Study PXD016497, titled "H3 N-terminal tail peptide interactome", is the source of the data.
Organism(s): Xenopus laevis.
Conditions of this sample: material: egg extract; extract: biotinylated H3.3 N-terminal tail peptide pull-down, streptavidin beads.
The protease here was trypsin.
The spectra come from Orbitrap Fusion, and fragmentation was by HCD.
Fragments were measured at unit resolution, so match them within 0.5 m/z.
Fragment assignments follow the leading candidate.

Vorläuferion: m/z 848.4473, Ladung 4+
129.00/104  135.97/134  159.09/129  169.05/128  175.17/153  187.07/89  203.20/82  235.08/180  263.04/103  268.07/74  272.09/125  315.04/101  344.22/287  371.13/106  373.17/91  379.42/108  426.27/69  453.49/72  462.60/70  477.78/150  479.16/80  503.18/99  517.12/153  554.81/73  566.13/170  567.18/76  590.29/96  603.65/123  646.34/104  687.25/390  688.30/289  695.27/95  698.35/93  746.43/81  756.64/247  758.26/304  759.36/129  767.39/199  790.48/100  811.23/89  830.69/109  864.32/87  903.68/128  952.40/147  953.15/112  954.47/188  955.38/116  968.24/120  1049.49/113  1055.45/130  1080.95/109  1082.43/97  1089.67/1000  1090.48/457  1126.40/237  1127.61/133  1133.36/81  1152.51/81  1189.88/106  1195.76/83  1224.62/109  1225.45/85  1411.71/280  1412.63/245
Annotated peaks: 503.18: y4; 590.29: y5; 687.25: y6; 344.22: y6^2; 758.26: y7; 954.47: y9; 477.78: y9^2; 1055.45: y10; 1411.71: y14; 903.68: y18^2; 1089.67: y21^2; 1189.88: y23^2; 517.12: b5; 272.09: b3-H2O; 371.13: b4-H2O; 1082.43: b12-H2O; 759.36: y7 M+1; 955.38: y9 M+1; 1412.63: y14 M+1
First choice: TTSVQPGLGTASLPFQSGLHPATSTPVAPSQSIR
Certainty: 90%
Runners-up: n/a
Mods: none
Chemical formula: C148H240N42O49
Monoisotopic mass: 3389.7579 Da
Precursor error: +0.6 ppm
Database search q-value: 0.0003
Measured neutral mass: 3389.760 Da
Residues whose order the peaks leave open: T1-Q5, P6-A11, S12-L13, P14-Q16, S17-H20, P21-S24, P26-V27, Q31-R34